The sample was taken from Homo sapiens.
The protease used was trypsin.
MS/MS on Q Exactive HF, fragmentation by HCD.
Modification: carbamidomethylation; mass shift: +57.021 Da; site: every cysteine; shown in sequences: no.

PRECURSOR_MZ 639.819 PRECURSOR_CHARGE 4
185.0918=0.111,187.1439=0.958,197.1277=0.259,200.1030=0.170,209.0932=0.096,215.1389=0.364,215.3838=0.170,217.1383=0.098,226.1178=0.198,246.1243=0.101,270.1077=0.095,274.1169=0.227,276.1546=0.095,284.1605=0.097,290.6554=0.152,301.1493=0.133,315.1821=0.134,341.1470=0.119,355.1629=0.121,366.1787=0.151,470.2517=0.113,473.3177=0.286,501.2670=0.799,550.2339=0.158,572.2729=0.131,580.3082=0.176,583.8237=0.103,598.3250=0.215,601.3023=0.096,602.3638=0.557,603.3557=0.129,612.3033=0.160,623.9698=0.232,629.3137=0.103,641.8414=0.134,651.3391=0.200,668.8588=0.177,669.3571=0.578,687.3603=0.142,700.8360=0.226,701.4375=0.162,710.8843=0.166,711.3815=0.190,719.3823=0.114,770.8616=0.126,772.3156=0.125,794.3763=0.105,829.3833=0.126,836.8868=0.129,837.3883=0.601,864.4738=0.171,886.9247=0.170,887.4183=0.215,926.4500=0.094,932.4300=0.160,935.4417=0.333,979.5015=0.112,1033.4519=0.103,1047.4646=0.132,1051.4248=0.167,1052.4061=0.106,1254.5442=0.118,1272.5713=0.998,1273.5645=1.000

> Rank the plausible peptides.
#1 TIAQTTAPVSWKPQDSSEQPQEK (prob. 99%)

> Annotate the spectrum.
187.1439 (a2); 197.1277 (b2-H2O); 200.1030 (internal AQ); 215.1389 (b2); 226.1178 (internal PQ); 246.1243 (internal SW-CO); 274.1169 (internal SW); 276.1546 (y2); 284.1605 (internal PVS); 301.1493 (internal AQT); 315.1821 (internal WK); 341.1470 (internal PQD); 355.1629 (internal EQP); 501.2670 (y4); 598.3250 (b6-H2O); 612.3033 (y5-NH3); 623.9698 (y16^3); 669.3571 (b7-H2O); 687.3603 (b7); 700.8360 (y12^2); 837.3883 (y14^2); 886.9247 (y15^2); 887.4183 (y15^2 M+1); 926.4500 (y16-H2O^2); 932.4300 (y8); 935.4417 (y16^2); 1047.4646 (y9); 1254.5442 (y11-H2O); 1272.5713 (y11); 1273.5645 (y11 M+1)

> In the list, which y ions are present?
y2, y4, y8, y9, y11, y12, y14, y15 and y16.

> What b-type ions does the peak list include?
b2 and b7.

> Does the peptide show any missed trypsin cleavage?
Zero missed sites.

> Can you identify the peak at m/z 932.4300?
Peak at m/z 932.4300, assigned y8: the last 8 residues (SSEQPQEK), charge 1+.